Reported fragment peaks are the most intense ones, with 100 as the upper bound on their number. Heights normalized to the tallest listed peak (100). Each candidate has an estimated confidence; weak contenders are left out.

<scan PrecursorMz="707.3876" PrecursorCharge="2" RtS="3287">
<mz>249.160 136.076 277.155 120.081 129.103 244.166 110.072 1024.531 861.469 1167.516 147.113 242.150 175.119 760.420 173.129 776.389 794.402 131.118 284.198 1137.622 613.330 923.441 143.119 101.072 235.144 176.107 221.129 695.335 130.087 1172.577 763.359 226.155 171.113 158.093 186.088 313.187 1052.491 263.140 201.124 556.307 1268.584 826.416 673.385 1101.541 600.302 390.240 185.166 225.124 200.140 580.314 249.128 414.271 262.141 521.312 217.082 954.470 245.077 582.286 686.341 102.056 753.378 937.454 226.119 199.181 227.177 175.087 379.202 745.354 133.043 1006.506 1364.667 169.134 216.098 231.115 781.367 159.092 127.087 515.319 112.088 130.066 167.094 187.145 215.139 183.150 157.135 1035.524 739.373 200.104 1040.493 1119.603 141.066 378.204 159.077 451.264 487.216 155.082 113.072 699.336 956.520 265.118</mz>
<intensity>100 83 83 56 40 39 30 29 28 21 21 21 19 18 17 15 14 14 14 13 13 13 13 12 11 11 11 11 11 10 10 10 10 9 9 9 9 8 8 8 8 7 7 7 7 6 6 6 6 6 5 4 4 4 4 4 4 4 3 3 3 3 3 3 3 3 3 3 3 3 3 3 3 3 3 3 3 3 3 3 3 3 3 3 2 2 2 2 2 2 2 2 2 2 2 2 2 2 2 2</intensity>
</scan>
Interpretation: YILYTSGTTGLPK (99%)
Mods: none | Calculated monoisotopic mass: 1412.7551 Da | Mass error: +3.9 ppm | Backbone bonds with an ion: 9 of 12 | Protein match: Acyl-CoA synthetase short-chain family member 3, mitochondrial (ACSS3, Q9H6R3) | Residues: 295-307 | Organism: Homo sapiens | Residues whose order the peaks leave open: Y1-I2, G7-T8, G10-L11
Peak annotations:
| m/z | ion |
|---|---|
| 129.103 | y1-H2O |
| 130.087 | y1-NH3 |
| 136.076 | imm(Y) |
| 141.066 | internal-GT-H2O |
| 143.119 | internal-GL-CO |
| 147.113 | y1 |
| 159.077 | internal-GT |
| 171.113 | internal-GL |
| 199.181 | internal-IL-CO |
| 226.155 | y2-H2O |
| 227.177 | internal-IL |
| 244.166 | y2 |
| 249.160 | a2 |
| 265.118 | internal-YT |
| 277.155 | b2 |
| 378.204 | internal-LYT |
| 390.240 | b3 |
| 414.271 | y4 |
| 515.319 | y5 |
| 673.385 | y7 |
| 760.420 | y8 |
| 861.469 | y9 |
| 1024.531 | y10 |
| 1119.603 | y11-H2O |
| 1137.622 | y11 |

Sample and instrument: The sample material stems from Homo sapiens. The sample: material: liver tissue; method: LC-MS/MS, Q Exactive HF. The method of fragmentation was HCD.